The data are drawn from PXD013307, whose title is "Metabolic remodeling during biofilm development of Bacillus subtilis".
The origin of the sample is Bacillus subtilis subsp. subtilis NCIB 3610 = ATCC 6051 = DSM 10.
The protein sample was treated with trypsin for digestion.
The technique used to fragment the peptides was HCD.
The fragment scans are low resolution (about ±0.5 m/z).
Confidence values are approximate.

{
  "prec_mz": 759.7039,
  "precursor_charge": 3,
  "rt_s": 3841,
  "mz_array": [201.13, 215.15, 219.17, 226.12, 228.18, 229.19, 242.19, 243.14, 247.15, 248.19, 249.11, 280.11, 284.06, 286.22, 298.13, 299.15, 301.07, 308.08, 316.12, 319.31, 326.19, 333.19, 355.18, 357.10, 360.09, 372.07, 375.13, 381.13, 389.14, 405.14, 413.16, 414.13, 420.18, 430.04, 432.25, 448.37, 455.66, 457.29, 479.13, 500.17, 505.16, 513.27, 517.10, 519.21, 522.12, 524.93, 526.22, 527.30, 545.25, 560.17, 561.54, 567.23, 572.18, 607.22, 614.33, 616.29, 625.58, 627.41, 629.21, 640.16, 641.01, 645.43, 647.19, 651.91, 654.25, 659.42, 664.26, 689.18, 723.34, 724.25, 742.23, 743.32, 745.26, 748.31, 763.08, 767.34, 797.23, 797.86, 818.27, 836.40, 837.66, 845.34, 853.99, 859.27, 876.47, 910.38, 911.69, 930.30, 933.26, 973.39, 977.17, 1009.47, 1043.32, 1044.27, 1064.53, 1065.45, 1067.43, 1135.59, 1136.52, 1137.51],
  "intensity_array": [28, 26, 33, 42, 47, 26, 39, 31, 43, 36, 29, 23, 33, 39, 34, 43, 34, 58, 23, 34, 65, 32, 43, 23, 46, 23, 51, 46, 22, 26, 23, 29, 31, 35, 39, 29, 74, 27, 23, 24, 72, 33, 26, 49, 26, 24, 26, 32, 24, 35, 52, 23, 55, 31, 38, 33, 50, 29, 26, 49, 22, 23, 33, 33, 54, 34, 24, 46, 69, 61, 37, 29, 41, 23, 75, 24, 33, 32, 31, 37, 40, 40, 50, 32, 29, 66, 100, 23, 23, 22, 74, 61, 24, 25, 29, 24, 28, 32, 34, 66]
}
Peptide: NGEESGDPQEVADLIYQLATK - probable
Modified residues: none | Calculated mass: 2276.0808 Da | Cleavages seen: 12 of 20 | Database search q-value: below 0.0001 | Measured neutral mass: 2276.090 Da | Residues the ladder does not order: N1-E3, G6-D7, P8-E10, D13-L14, A19-K21
Peak labels: 319.31 -> y3 | 432.25 -> y4 | 560.17 -> y5 | 723.34 -> y6 | 836.40 -> y7 | 1064.53 -> y9 | 1135.59 -> y10 | 301.07 -> b3 | 430.04 -> b4 | 517.10 -> b5 | 689.18 -> b7 | 1043.32 -> b10 | 522.12 -> b10^2+ | 607.22 -> b12^2+ | 859.27 -> b16^2+ | 413.16 -> b4-NH3 | 500.17 -> b5-NH3 | 1065.45 -> y9 isotope